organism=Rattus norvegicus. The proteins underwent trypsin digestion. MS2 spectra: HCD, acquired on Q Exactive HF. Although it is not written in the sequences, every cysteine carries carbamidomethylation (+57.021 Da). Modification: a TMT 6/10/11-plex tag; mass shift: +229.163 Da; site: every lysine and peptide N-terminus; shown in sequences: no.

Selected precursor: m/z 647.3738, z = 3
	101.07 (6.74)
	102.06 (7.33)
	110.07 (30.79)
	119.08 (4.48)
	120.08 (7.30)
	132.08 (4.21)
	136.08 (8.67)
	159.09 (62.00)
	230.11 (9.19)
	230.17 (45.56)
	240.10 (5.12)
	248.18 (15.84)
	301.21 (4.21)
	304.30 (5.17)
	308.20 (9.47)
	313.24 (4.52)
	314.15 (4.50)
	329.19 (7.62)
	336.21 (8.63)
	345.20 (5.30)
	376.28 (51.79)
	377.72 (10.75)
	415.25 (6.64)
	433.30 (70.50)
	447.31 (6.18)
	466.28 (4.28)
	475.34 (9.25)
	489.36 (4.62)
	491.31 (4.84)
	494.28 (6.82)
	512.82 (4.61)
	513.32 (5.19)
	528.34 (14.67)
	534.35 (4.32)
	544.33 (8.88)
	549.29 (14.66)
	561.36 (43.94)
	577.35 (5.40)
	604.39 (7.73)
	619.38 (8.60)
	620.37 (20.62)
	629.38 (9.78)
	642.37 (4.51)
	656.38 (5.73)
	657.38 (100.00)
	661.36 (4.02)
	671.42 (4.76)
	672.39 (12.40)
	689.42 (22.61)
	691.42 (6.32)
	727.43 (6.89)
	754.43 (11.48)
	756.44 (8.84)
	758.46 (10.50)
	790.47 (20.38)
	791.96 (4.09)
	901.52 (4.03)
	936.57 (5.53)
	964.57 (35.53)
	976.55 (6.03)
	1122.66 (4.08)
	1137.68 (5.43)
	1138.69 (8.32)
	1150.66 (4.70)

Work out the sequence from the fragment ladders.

A neutral mass of 1939.100 Da follows from the precursor at m/z 647.3738 with charge 3+.

The y ions, taken from the C-terminus, build up from water plus a proton (19.018):
y1 376.28: +357.26 = K(+229.16)
y2 433.30: +57.02 = G
y3 561.36: +128.06 = Q
y4 689.42: +128.06 = Q
y5 790.47: +101.05 = T
y6 976.55: +186.08 = W
Going from the last y ion to the whole peptide (MH+): 963.56 = an open gap

b ions read from the N-terminal end; the starting point is a proton (1.007):
b2 415.25: +414.24 = a gap that could be A + N, or G + Q, after taking off the terminal +229.16
b3 528.34: +113.09 = L/I
b4 657.38: +129.04 = E
b5 754.43: +97.05 = P
b7 964.57: +210.14 = a gap that could be L/I + P
b8 1150.66: +186.09 = W

Putting the steps together: [414.24]LEP[210.14]WTQQGK. This is not a full sequence. Read L as L or I.

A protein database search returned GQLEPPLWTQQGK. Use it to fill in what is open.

Gap 414.24 -> [+229.1629]-GQ (414.243)
Gap 210.14 -> PL (210.137)
Peptide mass: 1939.093 Da (calculated).

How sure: 99%
Peak annotations:
  101.07 Q immonium
  102.06 E immonium
  159.09 W immonium
  230.11 int(TQ)
  230.17 whole tag
  308.20 int(PPL)
  376.28 y1
  415.25 b2
  433.30 y2
  494.28 int(PPLW)
  528.34 b3
  544.33 y3-NH3
  561.36 y3
  629.38 a4
  642.37 y9²⁺
  657.38 b4
  672.39 y4-NH3
  689.42 y4
  754.43 b5
  790.47 y5
  936.57 a7
  964.57 b7
  976.55 y6
  1122.66 a8
  1150.66 b8